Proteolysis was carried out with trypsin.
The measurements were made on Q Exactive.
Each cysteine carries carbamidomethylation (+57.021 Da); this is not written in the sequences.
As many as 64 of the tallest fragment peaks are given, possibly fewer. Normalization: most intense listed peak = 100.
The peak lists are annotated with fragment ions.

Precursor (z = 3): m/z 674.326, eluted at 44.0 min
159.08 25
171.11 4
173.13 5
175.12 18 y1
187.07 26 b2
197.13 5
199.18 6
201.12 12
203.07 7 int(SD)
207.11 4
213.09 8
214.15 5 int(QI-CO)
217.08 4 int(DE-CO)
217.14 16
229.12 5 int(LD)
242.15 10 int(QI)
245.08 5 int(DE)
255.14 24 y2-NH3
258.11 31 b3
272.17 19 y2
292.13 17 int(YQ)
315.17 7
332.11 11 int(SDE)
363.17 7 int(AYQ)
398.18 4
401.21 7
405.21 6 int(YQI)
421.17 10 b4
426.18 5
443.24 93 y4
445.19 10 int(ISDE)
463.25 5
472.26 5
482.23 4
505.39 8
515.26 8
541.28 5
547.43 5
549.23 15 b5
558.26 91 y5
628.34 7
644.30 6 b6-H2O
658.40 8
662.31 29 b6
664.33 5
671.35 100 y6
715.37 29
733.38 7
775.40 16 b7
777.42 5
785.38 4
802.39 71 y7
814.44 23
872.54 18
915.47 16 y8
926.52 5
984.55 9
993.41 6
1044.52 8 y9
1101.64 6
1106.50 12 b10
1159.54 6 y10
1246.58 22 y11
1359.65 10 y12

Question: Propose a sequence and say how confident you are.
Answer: DAAYQIISDELMLDGNPR (0.99)